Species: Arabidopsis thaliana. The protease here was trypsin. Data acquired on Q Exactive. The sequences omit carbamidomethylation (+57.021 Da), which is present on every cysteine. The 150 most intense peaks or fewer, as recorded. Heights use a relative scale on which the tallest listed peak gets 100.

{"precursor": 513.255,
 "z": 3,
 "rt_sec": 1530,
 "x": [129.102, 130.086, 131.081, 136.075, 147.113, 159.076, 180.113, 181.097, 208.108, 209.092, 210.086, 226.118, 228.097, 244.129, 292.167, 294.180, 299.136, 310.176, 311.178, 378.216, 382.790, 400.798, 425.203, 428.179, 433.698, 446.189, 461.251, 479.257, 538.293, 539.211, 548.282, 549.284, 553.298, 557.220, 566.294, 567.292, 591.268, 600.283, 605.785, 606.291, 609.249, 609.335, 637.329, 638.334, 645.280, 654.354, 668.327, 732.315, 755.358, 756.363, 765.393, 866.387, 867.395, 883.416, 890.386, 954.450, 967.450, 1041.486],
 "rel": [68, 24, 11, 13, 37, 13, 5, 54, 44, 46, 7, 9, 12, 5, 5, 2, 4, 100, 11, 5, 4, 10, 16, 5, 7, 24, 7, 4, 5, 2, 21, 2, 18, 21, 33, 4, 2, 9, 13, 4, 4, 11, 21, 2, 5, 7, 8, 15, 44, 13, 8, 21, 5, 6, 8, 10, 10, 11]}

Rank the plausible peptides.
QPIGTSAQSDKDYK 0.99

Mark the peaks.
129.102	y1-H2O+
130.086	y1-NH3+
131.081	int(GT-CO)
136.075	immonium Y
147.113	y1+
159.076	int(GT)
208.108	b2-H2O+
209.092	b2-NH3+
226.118	b2+
244.129	int(DK)
292.167	y2-H2O+
310.176	y2+
311.178	y2+ 13C
378.216	b4-H2O+
425.203	y3+
433.698	y7-NH3++
446.189	int(SDKD)
479.257	b5-H2O+
553.298	y4+
566.294	b6-H2O+
567.292	b6-H2O+ 13C
600.283	y11++
605.785	b12-H2O++
606.291	b12-H2O++ 13C
637.329	b7-H2O+
638.334	b7-H2O+ 13C
668.327	y5+
755.358	y6+
756.363	y6+ 13C
765.393	b8-H2O+
866.387	y7-NH3+
867.395	y7-NH3+ 13C
883.416	y7+
954.450	y8+
967.450	b10-H2O+
1041.486	y9+

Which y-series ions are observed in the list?
y1, y2, y3, y4, y5, y6, y7, y8, y9 and y11.

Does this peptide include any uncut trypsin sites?
After K11; 1 in total.

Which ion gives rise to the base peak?
Ion y2+ is the peak at m/z 310.176: the last 2 residues (YK), charge 1+.